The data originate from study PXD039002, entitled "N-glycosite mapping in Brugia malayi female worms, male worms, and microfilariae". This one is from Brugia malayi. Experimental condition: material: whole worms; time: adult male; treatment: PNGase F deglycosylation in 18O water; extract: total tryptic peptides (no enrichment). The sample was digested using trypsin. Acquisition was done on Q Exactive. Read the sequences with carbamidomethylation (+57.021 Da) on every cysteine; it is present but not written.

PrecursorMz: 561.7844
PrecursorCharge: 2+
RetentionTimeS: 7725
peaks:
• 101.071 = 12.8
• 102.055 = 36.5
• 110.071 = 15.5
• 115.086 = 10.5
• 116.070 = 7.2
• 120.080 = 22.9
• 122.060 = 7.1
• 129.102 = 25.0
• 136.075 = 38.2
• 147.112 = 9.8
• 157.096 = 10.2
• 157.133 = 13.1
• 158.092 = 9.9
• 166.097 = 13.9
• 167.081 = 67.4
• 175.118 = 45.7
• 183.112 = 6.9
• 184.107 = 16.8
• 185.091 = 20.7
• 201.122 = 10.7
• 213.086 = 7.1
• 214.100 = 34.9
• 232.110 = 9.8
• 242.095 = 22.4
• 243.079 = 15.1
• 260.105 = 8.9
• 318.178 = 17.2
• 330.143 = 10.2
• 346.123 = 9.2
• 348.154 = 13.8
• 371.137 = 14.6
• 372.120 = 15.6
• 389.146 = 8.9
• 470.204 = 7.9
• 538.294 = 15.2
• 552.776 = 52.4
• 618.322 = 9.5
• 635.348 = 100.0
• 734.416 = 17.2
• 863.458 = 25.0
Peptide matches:
1) QMEVPSYLR [firm, 99%]
Modifications: none
Theoretical neutral mass: 1121.5539 Da
Mass error: +0.3 ppm
Protein: BMA-ALP-1 (Bma-alp-1, A0A4E9EU71)
Protein positions: 194-202
Neutral mass: 1121.554 Da
Stretches of unproven order: Q1-M2, S6-L8
Peak labels:
y5: 635.348
internal-PS-18: 167.081
precursor-18^2+: 552.776
y1: 175.118
Imm-Y: 136.075
Imm-E: 102.055
y7: 863.458
b2-18: 242.095
internal-PS: 185.091
y6: 734.416
y5^2+: 318.178
b3-17: 372.120
y4: 538.294
b2-17: 243.079
b3-18: 371.137
internal-PSY: 348.154
a1: 101.071
internal-PSY-18: 330.143
internal-PS-28: 157.096
y1-17: 158.092
a2: 232.110
y5-17: 618.322
b2: 260.105
b3: 389.146
b4-18: 470.204